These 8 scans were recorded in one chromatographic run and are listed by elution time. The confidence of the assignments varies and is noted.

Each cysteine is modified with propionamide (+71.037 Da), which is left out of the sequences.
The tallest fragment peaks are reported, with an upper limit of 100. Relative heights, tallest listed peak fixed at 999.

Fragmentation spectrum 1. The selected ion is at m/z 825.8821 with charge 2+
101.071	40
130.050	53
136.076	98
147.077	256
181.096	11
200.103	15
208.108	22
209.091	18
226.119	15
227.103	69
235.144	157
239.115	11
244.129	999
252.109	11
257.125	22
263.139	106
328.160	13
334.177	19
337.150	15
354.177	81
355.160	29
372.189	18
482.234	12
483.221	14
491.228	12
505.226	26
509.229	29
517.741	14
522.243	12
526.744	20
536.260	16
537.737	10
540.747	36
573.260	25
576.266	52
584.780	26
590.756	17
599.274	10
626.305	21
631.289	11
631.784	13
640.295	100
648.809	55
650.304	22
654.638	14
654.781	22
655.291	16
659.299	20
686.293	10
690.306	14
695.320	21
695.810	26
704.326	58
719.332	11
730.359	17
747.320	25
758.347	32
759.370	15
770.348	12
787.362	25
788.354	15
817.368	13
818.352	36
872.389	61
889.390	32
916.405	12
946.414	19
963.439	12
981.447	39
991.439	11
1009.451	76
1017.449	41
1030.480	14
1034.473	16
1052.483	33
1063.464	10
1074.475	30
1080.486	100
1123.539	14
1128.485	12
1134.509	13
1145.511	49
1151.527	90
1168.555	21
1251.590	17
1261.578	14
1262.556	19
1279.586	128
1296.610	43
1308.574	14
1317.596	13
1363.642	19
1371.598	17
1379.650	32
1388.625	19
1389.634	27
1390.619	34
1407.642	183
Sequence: VYAGTEHNHAAQQPQ
Confidence: high, 99%
Fragment assignments: 244.129 is y(2); 147.077 is y(1); 1407.642 is b(13); 235.144 is a(2); 1279.586 is b(12); 263.139 is b(2); 640.295 is b(12)^2; 1080.486 is b(10); 136.076 is immonium Y; 1151.527 is b(11); 354.177 is y(3)-H2O; 1009.451 is b(9); 227.103 is y(2)-NH3; 872.389 is b(8); 704.326 is b(13)^2; 130.050 is y(1)-NH3; 576.266 is b(11)^2; 101.071 is immonium Q; 540.747 is b(10)^2; 1390.619 is b(13)-NH3; 758.347 is b(7); 1379.650 is a(13); 355.160 is y(3)-NH3; 1389.634 is b(13)-H2O; 505.226 is b(9)^2; 695.810 is b(13)-NH3^2; 257.125 is internal-QQ; 695.320 is b(13)-H2O^2; 659.299 is y(12)^2; 1388.625 is y(13); 334.177 is b(3); 1262.556 is b(12)-NH3; 372.189 is y(3); 1371.598 is y(13)-NH3; 1251.590 is a(12); 226.119 is y(2)-H2O; 200.103 is internal-AQ; 1030.480 is y(9); 1261.578 is b(12)-H2O; 483.221 is y(4)-NH3; 328.160 is internal-AQQ; 1317.596 is y(12); 631.784 is b(12)-NH3^2; 817.368 is precursor-NH3^2; 482.234 is y(4)-H2O; 631.289 is b(12)-H2O^2; 252.109 is internal-HN; 991.439 is b(9)-H2O; 1063.464 is b(10)-NH3

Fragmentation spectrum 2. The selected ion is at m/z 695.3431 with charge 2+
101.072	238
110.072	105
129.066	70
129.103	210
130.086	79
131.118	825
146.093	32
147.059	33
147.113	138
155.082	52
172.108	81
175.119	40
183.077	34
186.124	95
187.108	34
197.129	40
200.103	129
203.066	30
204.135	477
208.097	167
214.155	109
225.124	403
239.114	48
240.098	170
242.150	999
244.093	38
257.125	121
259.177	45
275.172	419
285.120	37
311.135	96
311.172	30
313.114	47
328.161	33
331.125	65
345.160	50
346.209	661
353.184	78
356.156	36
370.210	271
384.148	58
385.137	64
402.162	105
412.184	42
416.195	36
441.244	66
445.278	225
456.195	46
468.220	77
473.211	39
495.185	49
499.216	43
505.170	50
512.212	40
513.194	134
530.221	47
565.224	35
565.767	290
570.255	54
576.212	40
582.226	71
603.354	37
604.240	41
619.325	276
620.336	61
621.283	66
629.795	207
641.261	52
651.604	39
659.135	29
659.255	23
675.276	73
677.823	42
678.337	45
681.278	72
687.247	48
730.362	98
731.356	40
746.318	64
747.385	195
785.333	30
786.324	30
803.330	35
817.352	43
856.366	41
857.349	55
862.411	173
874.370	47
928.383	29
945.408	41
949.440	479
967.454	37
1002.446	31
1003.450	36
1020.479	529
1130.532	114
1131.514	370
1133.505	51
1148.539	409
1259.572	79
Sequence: LQQASDQCVAAGK
Confidence: high, 99%
Fragment assignments: 242.150 is b(2); 346.209 is y(4); 1020.479 is y(10); 949.440 is y(9); 204.135 is y(2); 275.172 is y(3); 1148.539 is y(11); 225.124 is b(2)-NH3; 1131.514 is y(11)-NH3; 565.767 is y(11)-H2O^2; 619.325 is y(6); 370.210 is b(3); 101.072 is immonium Q; 445.278 is y(5); 129.103 is y(1)-H2O; 629.795 is y(12)-H2O^2; 747.385 is y(7); 862.411 is y(8); 147.113 is y(1); 200.103 is internal-QA; 257.125 is internal-QQ; 1130.532 is y(11)-H2O; 214.155 is a(2); 402.162 is internal-QASD; 730.362 is y(7)-NH3; 186.124 is y(2)-H2O; 172.108 is internal-QA-CO; 1259.572 is y(12)-NH3; 130.086 is y(1)-NH3; 353.184 is b(3)-NH3; 129.066 is internal-AG; 441.244 is b(4); 331.125 is internal-SDQ; 345.160 is internal-CVA; 505.170 is internal-SDQC; 313.114 is internal-SDQ-H2O; 945.408 is b(8); 244.093 is internal-DQ; 416.195 is internal-CVAA; 1003.450 is y(10)-NH3; 187.108 is y(2)-NH3; 328.161 is internal-QQA; 203.066 is internal-SD; 928.383 is b(8)-NH3

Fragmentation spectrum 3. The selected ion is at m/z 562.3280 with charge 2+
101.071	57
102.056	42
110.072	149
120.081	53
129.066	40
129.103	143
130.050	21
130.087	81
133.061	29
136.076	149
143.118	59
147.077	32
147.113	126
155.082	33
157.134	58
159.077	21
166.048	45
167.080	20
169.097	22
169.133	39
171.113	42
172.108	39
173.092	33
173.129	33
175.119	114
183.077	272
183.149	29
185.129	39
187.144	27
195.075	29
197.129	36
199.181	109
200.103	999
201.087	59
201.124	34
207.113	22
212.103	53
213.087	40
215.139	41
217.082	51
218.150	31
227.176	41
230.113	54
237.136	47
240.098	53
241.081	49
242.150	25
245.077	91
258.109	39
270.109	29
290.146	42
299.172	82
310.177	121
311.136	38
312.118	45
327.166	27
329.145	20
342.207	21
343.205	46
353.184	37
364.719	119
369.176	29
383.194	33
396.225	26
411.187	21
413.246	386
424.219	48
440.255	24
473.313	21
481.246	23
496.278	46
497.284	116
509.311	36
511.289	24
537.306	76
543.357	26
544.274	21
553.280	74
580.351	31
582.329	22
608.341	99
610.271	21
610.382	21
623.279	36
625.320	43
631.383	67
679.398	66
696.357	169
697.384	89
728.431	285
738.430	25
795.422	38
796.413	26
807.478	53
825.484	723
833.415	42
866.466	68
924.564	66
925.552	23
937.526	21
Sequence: AQVPPGTALAAK
Confidence: high, 99%
Fragment assignments: 200.103 is b(2); 825.484 is y(9); 413.246 is y(9)^2; 728.431 is y(8); 183.077 is b(2)-NH3; 129.103 is y(1)-H2O; 147.113 is y(1); 364.719 is y(8)^2; 299.172 is b(3); 130.087 is y(1)-NH3; 537.306 is internal-PPGTAL; 631.383 is y(7); 157.134 is internal-AL-CO; 101.071 is immonium Q; 230.113 is internal-GTA; 807.478 is y(9)-H2O; 212.103 is internal-GTA-H2O; 424.219 is internal-PPGTA; 185.129 is internal-AL; 172.108 is a(2); 169.133 is internal-VP-CO; 353.184 is internal-PPGT; 197.129 is internal-VP; 201.124 is y(2)-NH3; 155.082 is internal-PG; 173.092 is internal-TA; 218.150 is y(2); 327.166 is internal-PGTA; 396.225 is b(4); 511.289 is internal-PGTALA; 159.077 is internal-GT; 473.313 is y(5)

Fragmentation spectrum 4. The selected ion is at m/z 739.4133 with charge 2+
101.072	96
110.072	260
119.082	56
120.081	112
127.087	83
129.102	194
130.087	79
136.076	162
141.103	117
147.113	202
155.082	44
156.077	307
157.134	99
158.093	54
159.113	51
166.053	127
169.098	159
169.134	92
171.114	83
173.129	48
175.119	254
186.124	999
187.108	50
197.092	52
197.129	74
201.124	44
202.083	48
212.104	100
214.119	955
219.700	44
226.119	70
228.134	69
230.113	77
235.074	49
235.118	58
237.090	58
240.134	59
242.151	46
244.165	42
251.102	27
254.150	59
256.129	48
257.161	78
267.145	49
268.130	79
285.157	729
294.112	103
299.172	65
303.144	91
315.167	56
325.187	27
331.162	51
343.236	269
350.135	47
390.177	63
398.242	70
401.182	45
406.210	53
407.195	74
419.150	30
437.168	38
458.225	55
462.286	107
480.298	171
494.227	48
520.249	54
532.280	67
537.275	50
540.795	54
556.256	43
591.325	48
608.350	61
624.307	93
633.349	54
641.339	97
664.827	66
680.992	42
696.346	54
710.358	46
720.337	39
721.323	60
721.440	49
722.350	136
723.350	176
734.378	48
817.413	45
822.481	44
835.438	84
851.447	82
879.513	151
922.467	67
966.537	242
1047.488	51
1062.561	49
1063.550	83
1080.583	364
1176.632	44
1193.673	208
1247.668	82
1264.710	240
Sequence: NVALNSGTLQHPVK
Confidence: high, 99%
Fragment assignments: 186.124 is a(2); 214.119 is b(2); 285.157 is b(3); 1080.583 is y(10); 343.236 is y(3); 110.072 is immonium H; 966.537 is y(9); 1264.710 is y(12); 1193.673 is y(11); 147.113 is y(1); 129.102 is y(1)-H2O; 480.298 is y(4); 879.513 is y(8); 462.286 is y(4)-H2O; 101.072 is immonium Q; 169.134 is internal-PV-CO; 171.114 is internal-VA; 1063.550 is y(10)-NH3; 1247.668 is y(12)-NH3; 268.130 is b(3)-NH3; 130.087 is y(1)-NH3; 257.161 is a(3); 197.129 is internal-PV; 398.242 is b(4); 228.134 is internal-LN; 532.280 is y(10)-NH3^2; 299.172 is internal-ALN; 608.350 is y(5); 235.118 is internal-HP; 315.167 is internal-LNS; 540.795 is y(10)^2; 197.092 is b(2)-NH3; 1062.561 is y(10)-H2O; 721.440 is y(6); 267.145 is b(3)-H2O; 202.083 is internal-NS; 591.325 is y(5)-NH3; 242.151 is internal-LQ; 1176.632 is y(11)-NH3; 822.481 is y(7)

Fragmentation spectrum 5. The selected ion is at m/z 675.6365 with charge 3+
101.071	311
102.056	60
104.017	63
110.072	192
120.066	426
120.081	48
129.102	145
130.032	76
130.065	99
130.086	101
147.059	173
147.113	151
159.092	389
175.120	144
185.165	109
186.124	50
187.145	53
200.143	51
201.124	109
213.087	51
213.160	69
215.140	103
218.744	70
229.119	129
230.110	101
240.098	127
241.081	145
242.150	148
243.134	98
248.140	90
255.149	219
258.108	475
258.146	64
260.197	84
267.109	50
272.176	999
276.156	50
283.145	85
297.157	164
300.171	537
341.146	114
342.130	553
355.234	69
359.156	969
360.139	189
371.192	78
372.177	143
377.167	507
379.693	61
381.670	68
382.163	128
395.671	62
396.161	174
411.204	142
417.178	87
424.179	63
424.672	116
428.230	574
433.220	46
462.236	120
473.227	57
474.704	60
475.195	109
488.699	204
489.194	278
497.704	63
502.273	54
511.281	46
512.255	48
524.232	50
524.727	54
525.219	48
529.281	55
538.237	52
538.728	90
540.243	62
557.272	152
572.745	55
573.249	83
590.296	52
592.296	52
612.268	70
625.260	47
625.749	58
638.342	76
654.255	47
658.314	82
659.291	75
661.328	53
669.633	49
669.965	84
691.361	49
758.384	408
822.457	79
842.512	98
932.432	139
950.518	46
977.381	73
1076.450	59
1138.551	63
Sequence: QFHEEHGEVCPAQWEK
Confidence: high, 99%
Fragment assignments: 758.384 is y(6); 159.092 is immonium W; 101.071 is a(1); 489.194 is b(8)-NH3^2; 488.699 is b(8)-H2O^2; 110.072 is immonium H; 297.157 is internal-PAQ; 147.113 is y(1); 129.102 is y(1)-H2O; 932.432 is y(7); 462.236 is y(3); 424.672 is b(7)-NH3^2; 130.086 is y(1)-NH3; 538.728 is b(9)-NH3^2; 248.140 is a(2); 669.965 is precursor-NH3^3; 977.381 is b(8)-NH3; 258.146 is y(2)-H2O; 424.179 is b(7)-H2O^2; 497.704 is b(8)^2; 395.671 is b(6)-H2O^2; 379.693 is y(6)^2; 102.056 is immonium E; 1076.450 is b(9)-NH3; 625.749 is b(10)-NH3^2; 661.328 is y(5); 590.296 is y(4); 538.237 is b(9)-H2O^2; 524.232 is b(4)-H2O; 276.156 is y(2); 669.633 is precursor-H2O^3; 120.081 is immonium F; 625.260 is b(10)-H2O^2; 654.255 is b(5)-NH3

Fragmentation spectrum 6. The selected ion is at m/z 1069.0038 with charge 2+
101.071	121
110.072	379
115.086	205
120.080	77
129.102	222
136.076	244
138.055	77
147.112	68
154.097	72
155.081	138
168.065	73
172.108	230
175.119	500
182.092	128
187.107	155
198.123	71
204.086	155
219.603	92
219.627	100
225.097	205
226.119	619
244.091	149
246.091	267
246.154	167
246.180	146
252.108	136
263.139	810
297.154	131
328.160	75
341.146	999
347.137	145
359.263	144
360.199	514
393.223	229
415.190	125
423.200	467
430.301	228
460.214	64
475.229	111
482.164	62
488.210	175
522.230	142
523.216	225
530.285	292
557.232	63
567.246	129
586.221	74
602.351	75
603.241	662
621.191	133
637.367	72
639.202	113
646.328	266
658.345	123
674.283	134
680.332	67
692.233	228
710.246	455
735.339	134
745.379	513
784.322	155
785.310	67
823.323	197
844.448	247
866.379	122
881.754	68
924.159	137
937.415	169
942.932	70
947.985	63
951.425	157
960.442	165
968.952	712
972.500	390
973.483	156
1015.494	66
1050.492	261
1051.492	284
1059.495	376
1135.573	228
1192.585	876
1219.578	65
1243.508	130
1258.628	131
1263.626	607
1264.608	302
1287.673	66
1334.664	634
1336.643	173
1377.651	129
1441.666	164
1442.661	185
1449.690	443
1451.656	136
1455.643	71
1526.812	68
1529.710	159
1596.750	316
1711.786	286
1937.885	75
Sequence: QAPQDFDAAGYQVSQHFAR selected as M+1
Confidence: high, 99%
Fragment assignments: 341.146 is internal-PQD; 1192.585 is y(10); 968.952 is y(17)^2; 603.241 is internal-PQDFD; 1334.664 is y(12); 226.119 is internal-PQ; 1263.626 is y(11); 745.379 is y(6); 175.119 is y(1); 1449.690 is y(13); 972.500 is y(8); 110.072 is immonium H; 1059.495 is precursor-H2O^2; 1596.750 is y(14); 530.285 is y(4); 1711.786 is y(15); 844.448 is y(7); 136.076 is immonium Y; 172.108 is a(2); 393.223 is y(3); 1135.573 is y(9); 523.216 is b(5)-NH3; 937.415 is b(17)-NH3^2; 246.154 is y(2); 960.442 is y(17)-NH3^2; 784.322 is b(7)-H2O; 187.107 is internal-VS; 522.230 is b(5)-H2O; 674.283 is internal-PQDFDA; 297.154 is b(3); 182.092 is b(2)-H2O; 658.345 is y(5); 101.071 is a(1); 120.080 is immonium F; 198.123 is internal-PQ-CO; 785.310 is b(7)-NH3

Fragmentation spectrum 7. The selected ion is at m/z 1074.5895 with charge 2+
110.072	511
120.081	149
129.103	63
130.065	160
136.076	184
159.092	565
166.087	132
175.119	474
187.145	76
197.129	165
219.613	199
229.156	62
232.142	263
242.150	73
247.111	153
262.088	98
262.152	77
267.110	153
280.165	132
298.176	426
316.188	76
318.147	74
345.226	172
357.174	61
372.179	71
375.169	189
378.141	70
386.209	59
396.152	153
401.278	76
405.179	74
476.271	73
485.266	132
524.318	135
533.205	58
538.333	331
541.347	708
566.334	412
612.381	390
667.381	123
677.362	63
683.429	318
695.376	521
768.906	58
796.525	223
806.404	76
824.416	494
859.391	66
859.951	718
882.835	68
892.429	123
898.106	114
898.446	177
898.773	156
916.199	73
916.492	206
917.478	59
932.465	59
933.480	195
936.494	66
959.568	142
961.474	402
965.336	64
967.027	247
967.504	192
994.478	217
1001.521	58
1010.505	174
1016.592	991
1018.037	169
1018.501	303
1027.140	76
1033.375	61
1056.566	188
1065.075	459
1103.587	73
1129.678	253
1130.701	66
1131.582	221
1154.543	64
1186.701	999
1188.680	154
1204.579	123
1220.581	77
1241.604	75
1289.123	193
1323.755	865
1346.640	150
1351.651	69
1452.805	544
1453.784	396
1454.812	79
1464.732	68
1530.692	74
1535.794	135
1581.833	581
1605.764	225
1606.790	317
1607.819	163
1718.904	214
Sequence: LTTLHEEHGIGYLAAPVLGR selected as M+1
Confidence: high, 99%
Fragment assignments: 1186.701 is y(12); 1016.592 is y(10); 1323.755 is y(13); 859.951 is y(16)^2; 541.347 is y(5); 1581.833 is y(15); 1452.805 is y(14); 695.376 is b(6); 110.072 is immonium H; 824.416 is b(7); 175.119 is y(1); 1065.075 is precursor-H2O^2; 298.176 is b(3)-H2O; 566.334 is b(5); 961.474 is b(8); 612.381 is y(6); 538.333 is a(5); 683.429 is y(7); 1018.501 is b(9); 232.142 is y(2); 1129.678 is y(11); 967.027 is y(18)^2; 1131.582 is b(10); 1718.904 is y(16); 916.492 is y(17)^2; 933.480 is a(8); 136.076 is immonium Y; 345.226 is y(3); 197.129 is b(2)-H2O; 267.110 is internal-HE; 396.152 is internal-HEE; 959.568 is y(9); 524.318 is y(5)-NH3; 1535.794 is b(14); 667.381 is a(6); 187.145 is a(2); 806.404 is b(7)-H2O; 316.188 is b(3); 1103.587 is a(10); 378.141 is internal-HEE-H2O; 1351.651 is b(12); 1464.732 is b(13); 677.362 is b(6)-H2O

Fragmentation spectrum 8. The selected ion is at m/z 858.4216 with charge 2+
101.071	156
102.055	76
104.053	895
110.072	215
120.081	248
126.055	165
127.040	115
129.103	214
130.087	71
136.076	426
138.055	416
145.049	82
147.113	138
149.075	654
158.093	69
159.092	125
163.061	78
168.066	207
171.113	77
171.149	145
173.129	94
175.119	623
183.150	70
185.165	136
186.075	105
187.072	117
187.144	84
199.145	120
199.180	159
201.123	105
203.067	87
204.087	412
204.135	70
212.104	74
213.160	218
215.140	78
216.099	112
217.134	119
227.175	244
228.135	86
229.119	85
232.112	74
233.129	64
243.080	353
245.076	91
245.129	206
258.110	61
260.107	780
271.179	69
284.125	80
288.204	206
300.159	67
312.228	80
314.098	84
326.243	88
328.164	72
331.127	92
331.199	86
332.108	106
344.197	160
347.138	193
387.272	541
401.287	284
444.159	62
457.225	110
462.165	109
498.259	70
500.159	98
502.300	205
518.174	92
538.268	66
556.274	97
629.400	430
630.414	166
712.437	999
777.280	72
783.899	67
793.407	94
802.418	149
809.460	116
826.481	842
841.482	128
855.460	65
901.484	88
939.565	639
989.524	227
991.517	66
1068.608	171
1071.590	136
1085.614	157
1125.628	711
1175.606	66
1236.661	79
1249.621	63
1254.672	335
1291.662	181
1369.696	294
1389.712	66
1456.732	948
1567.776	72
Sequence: MQSDEGEINPVDILR
Confidence: low, 50%
Alternatives: MQSDEGEINPIDVLR (low, 40%)
More than one sequence is compatible with the scan.
Fragment assignments (top candidate): 712.437 is y(6); 1456.732 is y(13); 104.053 is immonium M; 826.481 is y(7); 260.107 is b(2); 1125.628 is y(10); 939.565 is y(8); 175.119 is y(1); 243.080 is b(2)-NH3; 1254.672 is y(11); 1369.696 is y(12); 401.287 is y(3); 227.175 is internal-IL; 288.204 is y(2); 347.138 is b(3); 1068.608 is y(9); 199.180 is internal-IL-CO; 101.071 is immonium Q; 187.072 is internal-EG; 809.460 is y(7)-NH3; 216.099 is internal-QS; 462.165 is b(4); 332.108 is internal-SDE; 201.123 is internal-DI-CO; 331.127 is internal-QSD; 245.076 is internal-DE; 203.067 is internal-SD; 228.135 is internal-IN; 229.119 is internal-DI; 314.098 is internal-SDE-H2O; 1236.661 is y(11)-H2O; 102.055 is immonium E; 212.104 is internal-NP; 232.112 is a(2); 777.280 is b(7); 1567.776 is y(14)-NH3; 158.093 is y(1)-NH3; 271.179 is y(2)-NH3; 783.899 is y(14)-H2O^2; 444.159 is b(4)-H2O

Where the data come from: Protein cleavage by trypsin. Note that the instrument was Q Exactive.